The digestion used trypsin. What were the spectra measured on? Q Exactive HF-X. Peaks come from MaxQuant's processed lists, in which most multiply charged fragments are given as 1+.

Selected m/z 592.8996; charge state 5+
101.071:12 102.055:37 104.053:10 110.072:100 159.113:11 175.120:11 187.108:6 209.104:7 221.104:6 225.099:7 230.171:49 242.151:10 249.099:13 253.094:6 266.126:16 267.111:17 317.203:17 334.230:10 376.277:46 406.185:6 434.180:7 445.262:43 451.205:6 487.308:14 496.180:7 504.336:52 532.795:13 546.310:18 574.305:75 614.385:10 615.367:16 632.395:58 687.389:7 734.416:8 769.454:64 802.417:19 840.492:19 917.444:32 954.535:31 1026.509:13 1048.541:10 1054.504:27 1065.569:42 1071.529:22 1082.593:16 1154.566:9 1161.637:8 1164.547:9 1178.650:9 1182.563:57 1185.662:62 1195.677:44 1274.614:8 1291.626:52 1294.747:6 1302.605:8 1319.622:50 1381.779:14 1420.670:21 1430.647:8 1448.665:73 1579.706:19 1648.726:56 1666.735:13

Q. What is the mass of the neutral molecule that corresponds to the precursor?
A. 2959.462 Da, obtained as 5 × (m/z − 1.00728).

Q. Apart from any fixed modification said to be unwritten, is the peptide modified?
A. Modified: yes (a TMT 6/10/11-plex tag on the N-terminus and a TMT 6/10/11-plex tag on K21).

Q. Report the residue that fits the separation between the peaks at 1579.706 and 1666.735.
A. A residue mass of 87.032, that of serine (S), matches the observed gap of 87.029.

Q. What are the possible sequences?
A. [TMT6plex]-SQEIDDHQHEMSVLQNAHQQK[TMT6plex] (firm)

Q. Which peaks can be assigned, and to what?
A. 101.071 (imm Q) | 102.055 (imm E) | 104.053 (imm M) | 110.072 (imm H) | 159.113 (SV-28 internal) | 187.108 (SV internal) | 209.104 (AH internal) | 225.099 (DH-28 internal) | 230.171 (tag ion) | 242.151 (LQ internal) | 249.099 (HE-18 internal) | 253.094 (DH internal) | 266.126 (HQ internal) | 267.111 (HE internal) | 317.203 (b_1) | 376.277 (y_1) | 445.262 (b_2) | 451.205 (QNAH internal) | 487.308 (y_2-17) | 496.180 (DDHQ internal) | 504.336 (y_2) | 546.310 (a_3) | 574.305 (b_3) | 614.385 (y_3-18) | 615.367 (y_3-17) | 632.395 (y_3) | 687.389 (b_4) | 769.454 (y_4) | 802.417 (b_5) | 840.492 (y_5) | 917.444 (b_6) | 954.535 (y_6) | 1026.509 (a_7) | 1054.504 (b_7) | 1065.569 (y_7-17) | 1071.529 (y_16-17^2) | 1082.593 (y_7) | 1154.566 (a_8) | 1164.547 (b_8-18) | 1178.650 (y_8-17) | 1182.563 (b_8) | 1195.677 (y_8) | 1291.626 (a_9) | 1294.747 (y_9) | 1302.605 (b_9-17) | 1319.622 (b_9) | 1381.779 (y_10) | 1420.670 (a_10) | 1430.647 (b_10-18) | 1448.665 (b_10) | 1579.706 (b_11) | 1648.726 (b_12-18) | 1666.735 (b_12)

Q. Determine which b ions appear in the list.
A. b1, b2, b3, b4, b5, b6, b7, b8, b9, b10, b11 and b12.

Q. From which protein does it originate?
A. Thyroid receptor-interacting protein 11 (TRIP11, Q15643), residues 226 to 246.

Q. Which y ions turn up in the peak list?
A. y1, y2, y3, y4, y5, y6, y7, y8, y9 and y10.

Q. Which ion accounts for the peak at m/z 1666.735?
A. mz=1666.735; ion=b_12; description=the first 12 residues (SQEIDDHQHEMS), charge 1+